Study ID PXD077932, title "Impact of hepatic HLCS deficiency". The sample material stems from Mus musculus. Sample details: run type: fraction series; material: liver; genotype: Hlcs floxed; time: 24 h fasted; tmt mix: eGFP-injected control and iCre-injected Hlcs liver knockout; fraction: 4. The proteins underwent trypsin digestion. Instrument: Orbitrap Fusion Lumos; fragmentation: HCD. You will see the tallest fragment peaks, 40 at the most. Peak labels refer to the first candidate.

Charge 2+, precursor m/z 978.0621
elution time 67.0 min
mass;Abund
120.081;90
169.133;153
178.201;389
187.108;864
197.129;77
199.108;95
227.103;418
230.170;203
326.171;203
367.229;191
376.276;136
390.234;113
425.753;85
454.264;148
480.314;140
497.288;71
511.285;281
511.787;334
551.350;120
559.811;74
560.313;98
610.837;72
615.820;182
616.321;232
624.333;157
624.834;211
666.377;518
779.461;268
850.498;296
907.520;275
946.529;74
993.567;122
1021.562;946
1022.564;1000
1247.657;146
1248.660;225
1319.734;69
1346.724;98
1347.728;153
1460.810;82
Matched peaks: 187.11 is y2, 367.23 is b1, 480.31 is b2, 551.35 is b3, 666.38 is b4, 779.46 is b5, 850.50 is b6, 907.52 is b7, 1021.56 is b8, 511.29 is b8²⁺, 559.81 is b9²⁺, 1247.66 is b10, 624.33 is b10²⁺, 1346.72 is b11, 615.82 is b10-NH3²⁺, 993.57 is a8, 169.13 is internal PV-CO, 197.13 is internal PV, 199.11 is internal PE-CO, 227.10 is internal PE, 326.17 is internal PEV, 230.17 is cleaved tag, 511.79 is b8²⁺ isotope, 560.31 is b9²⁺ isotope, 616.32 is b10-NH3²⁺ isotope, 624.83 is b10²⁺ isotope, 1022.56 is b8 isotope, 1347.73 is b11 isotope
Matches:
  [TMT6plex]-HIADLAGNPEVILPVPA (99%)
Calculated mass: 1954.1091 Da; Precursor mass error: +0.3 ppm; Share of listed intensity explained: 83%; Cleavages seen: 12 of 16; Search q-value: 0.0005; Precursor neutral mass: 1954.110 Da; Stretches of unproven order: I12-V15, P16-A17